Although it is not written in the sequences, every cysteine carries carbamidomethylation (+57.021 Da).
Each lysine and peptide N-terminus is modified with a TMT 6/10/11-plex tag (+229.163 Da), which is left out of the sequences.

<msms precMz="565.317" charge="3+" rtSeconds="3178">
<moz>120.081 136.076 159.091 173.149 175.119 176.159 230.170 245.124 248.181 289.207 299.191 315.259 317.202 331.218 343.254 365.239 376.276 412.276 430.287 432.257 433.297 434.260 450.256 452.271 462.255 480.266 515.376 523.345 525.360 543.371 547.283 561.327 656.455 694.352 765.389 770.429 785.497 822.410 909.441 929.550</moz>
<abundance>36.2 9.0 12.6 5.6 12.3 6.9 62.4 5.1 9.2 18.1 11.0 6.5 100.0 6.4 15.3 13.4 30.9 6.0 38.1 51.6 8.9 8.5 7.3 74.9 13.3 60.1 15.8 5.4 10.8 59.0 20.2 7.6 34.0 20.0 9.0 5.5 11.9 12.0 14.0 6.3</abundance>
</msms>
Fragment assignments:
- Imm-F, 120.081
- y1, 175.119
- whole tag, 230.170
- y2-NH3, 245.124
- a1, 315.259
- b1, 343.254
- b2-H2O, 412.276
- b2, 430.287
- y4, 432.257
- a3, 515.376
- b3-H2O, 525.360
- b3, 543.371
- y5, 547.283
- b4, 656.455
- y6, 694.352
- y7, 765.389
- b5, 785.497
- y8, 822.410
- y9, 909.441
- b7, 929.550
Matches: {"ISILESGAFDGLSR": "almost certain"}
Modified residues: only the fixed ones; Intensity explained: 52%; Bond coverage: 11 of 13; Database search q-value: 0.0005; Measured neutral mass: 1692.929 Da; Stretches of unproven order: G11-S13

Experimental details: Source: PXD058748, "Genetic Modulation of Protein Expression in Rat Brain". Sample source (organism): Rattus norvegicus. Conditions of this sample: material: whole brain. Digestion protease: trypsin. Instrument and fragmentation method: Orbitrap Fusion, HCD.